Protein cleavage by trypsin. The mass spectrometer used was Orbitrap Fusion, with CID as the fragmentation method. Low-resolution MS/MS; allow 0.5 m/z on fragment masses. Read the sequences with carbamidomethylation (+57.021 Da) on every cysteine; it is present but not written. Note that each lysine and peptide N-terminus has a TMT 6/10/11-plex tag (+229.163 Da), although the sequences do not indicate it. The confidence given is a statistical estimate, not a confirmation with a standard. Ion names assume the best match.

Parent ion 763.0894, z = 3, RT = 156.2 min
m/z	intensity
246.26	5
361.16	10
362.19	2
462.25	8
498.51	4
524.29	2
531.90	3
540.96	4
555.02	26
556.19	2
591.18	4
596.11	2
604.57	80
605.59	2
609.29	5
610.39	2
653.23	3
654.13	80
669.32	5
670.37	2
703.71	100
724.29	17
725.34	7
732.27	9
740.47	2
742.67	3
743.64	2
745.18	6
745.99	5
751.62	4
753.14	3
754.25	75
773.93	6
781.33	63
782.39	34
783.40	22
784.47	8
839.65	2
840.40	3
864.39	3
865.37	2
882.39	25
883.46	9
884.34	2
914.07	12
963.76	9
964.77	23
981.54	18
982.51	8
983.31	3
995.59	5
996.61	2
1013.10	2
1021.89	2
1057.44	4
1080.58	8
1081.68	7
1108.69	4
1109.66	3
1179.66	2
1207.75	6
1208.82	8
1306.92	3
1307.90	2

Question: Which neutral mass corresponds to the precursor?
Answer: 2286.246 Da, i.e. (m/z − 1.00728) × 3.

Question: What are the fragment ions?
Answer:
* 246.26 = y2
* 361.16 = y3
* 362.19 = y3 M+1
* 462.25 = y4
* 540.96 = y10 2+
* 555.02 = b8 2+
* 604.57 = b9 2+
* 609.29 = y5
* 610.39 = y5 M+1
* 654.13 = b10 2+
* 669.32 = b4
* 670.37 = b4 M+1
* 703.71 = b11 2+
* 724.29 = y6
* 725.34 = y6 M+1
* 754.25 = b12 2+
* 781.33 = y7
* 782.39 = y7 M+1
* 864.39 = y8-H2O
* 882.39 = y8
* 883.46 = y8 M+1
* 963.76 = b16 2+
* 981.54 = y9
* 982.51 = y9 M+1
* 995.59 = b7
* 996.61 = b7 M+1
* 1080.58 = y10
* 1108.69 = b8
* 1109.66 = b8 M+1
* 1179.66 = y11
* 1207.75 = b9
* 1306.92 = b10
* 1307.90 = b10 M+1

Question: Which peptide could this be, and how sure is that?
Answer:
1. VNLLNPDLVVVTGDFTDAR [near certain]

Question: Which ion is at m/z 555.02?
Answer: Assignment for m/z 555.02: b8 2+, i.e. the first 8 residues (VNLLNPDL), charge 2+.

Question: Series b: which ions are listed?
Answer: b4, b7, b8, b9, b10, b11, b12 and b16.

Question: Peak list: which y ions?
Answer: y2, y3, y4, y5, y6, y7, y8, y9, y10 and y11.